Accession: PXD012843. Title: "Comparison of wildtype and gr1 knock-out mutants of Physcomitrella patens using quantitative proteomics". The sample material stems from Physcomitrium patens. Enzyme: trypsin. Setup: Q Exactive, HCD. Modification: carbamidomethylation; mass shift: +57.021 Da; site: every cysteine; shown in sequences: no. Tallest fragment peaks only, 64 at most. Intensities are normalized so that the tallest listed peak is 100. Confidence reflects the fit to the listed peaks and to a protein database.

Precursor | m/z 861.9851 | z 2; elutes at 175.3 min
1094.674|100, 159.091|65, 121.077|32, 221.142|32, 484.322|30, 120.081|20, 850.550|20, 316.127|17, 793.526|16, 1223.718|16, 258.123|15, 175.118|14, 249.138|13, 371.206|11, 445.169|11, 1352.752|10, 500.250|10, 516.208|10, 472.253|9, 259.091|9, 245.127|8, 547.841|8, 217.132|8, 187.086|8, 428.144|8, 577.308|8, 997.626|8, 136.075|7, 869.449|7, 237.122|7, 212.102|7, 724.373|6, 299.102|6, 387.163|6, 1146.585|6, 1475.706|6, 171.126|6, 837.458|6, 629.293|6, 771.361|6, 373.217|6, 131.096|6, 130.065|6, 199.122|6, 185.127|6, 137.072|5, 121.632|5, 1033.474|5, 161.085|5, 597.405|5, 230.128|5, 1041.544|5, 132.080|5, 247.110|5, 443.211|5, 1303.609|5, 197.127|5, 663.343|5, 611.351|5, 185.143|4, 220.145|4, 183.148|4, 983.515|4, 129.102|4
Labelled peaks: 175.118 [y1+ +R], 484.322 [y4+ +PVI], 597.405 [y5+ +I], 793.526 [y7+ +PV], 850.550 [y8+ +G], 997.626 [y9+ +F], 1094.674 [y10+ +P], 547.841 [y10++], 1223.718 [y11+ +E], 1352.752 [y12+ +E], 185.127 [b2+ +IA], 371.206 [b3+ +W], 500.250 [b4+ +E], 629.293 [b5+ +E], 472.253 [a4+], 197.127 [internal PV], 217.132 [internal PF-CO], 230.128 [internal AW-CO], 245.127 [internal PF], 258.123 [internal AW], 259.091 [internal EE], 316.127 [internal WE], 387.163 [internal AWE], 445.169 [internal WEE], 516.208 [internal AWEE], 611.351 [internal PFGPVI], 120.081 [Imm-F], 159.091 [Imm-W]
Top candidate: IAWEEPFGPVIPVIR
Confidence: likely, 65%
Lower-ranked matches: IAWEEPFGPVIPVLR, unlikely, 35%
Mass alone cannot separate the I and L versions.
Precursor neutral mass: 1721.956 Da